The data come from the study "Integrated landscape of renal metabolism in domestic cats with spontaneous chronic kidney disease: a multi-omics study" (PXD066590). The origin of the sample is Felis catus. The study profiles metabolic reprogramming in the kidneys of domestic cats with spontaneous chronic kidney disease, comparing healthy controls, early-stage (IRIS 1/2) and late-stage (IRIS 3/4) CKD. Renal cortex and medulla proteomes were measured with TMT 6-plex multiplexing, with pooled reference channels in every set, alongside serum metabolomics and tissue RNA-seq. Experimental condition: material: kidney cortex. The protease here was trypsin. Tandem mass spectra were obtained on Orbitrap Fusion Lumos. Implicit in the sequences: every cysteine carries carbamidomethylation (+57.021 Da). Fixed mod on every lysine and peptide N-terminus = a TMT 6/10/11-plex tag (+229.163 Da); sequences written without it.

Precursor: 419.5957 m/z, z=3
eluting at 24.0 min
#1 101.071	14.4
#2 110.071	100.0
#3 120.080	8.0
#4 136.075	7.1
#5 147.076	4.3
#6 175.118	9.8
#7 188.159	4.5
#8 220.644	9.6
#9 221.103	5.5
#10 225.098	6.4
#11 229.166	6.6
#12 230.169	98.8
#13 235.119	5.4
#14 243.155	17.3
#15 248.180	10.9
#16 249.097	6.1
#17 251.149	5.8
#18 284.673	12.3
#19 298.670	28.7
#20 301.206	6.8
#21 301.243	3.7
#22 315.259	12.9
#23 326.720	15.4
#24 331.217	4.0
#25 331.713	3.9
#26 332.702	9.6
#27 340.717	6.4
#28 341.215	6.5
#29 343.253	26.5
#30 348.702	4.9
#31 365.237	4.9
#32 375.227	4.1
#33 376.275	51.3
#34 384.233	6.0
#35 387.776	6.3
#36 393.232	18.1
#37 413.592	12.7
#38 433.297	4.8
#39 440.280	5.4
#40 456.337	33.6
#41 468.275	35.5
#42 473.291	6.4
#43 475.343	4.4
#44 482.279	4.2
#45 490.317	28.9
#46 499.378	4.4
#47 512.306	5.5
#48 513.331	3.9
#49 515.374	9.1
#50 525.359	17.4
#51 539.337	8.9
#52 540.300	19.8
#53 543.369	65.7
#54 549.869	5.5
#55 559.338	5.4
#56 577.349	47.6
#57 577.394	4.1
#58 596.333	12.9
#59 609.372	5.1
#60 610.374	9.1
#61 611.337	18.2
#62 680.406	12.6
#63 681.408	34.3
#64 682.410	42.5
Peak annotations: y1 (376.275); y2 (490.317); y3 (577.349); b1 (343.253); b2 (456.337); b3 (543.369); b4²⁺ (340.717); b5²⁺ (384.233); y2-NH3 (473.291); y3-H2O (559.338); y4-H2O²⁺ (348.702); b3-H2O (525.359); b4-H2O²⁺ (331.713); b5-H2O²⁺ (375.227); a1 (315.259); a3 (515.374); precursor-H2O³⁺ (413.592); internal SH (225.098); imm H (110.071); intact tag (230.169)
Suggested sequence: IISHSNK
Match confidence: 99%
Modifications: only the fixed ones | Share of listed intensity explained: 54% | Bond coverage: 6 of 6 | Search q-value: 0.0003 | Taxon: Felis catus | Order taken from the database: none